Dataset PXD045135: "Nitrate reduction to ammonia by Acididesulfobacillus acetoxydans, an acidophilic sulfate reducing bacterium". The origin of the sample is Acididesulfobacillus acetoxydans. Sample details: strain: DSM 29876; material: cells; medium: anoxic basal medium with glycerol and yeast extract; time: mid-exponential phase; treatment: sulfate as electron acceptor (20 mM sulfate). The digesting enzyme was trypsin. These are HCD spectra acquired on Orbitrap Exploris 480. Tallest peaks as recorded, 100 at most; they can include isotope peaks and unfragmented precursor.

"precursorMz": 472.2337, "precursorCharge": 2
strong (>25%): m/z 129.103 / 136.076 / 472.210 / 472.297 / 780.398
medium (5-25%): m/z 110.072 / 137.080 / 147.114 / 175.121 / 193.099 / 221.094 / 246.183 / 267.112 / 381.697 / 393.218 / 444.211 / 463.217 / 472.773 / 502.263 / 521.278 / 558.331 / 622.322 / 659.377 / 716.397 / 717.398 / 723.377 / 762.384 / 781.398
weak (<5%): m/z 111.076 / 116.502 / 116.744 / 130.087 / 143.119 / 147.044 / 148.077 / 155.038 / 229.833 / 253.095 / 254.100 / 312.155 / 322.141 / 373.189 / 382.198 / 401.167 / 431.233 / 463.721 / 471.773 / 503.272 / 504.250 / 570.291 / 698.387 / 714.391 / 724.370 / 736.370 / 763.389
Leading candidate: YGTTQM(+15.99)VK (99%)
Modifications: oxidation on M6; Chemical formula: C40H66N10O14S; Calculated monoisotopic mass: 942.4481 Da; Mass error: +5.1 ppm; Bond coverage: 7 of 7; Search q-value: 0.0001; Residues the ladder does not order: none
Peak labels: [(129.103, "y1-H2O"), (130.087, "y1-NH3"), (136.076, "imm. Y"), (137.080, "imm. Y isotope"), (147.114, "y1"), (193.099, "a2"), (221.094, "b2"), (246.183, "y2"), (322.141, "b3"), (381.697, "y7-H2O++"), (382.198, "y7-H2O++ isotope"), (393.218, "y3"), (503.272, "y4-H2O"), (504.250, "y4-NH3"), (521.278, "y4"), (558.331, "y5-CH4SO"), (622.322, "y5"), (659.377, "y6-CH4SO"), (716.397, "y7-CH4SO"), (717.398, "y7-CH4SO isotope"), (723.377, "y6"), (762.384, "y7-H2O"), (763.389, "y7-H2O isotope"), (780.398, "y7"), (781.398, "y7 isotope")]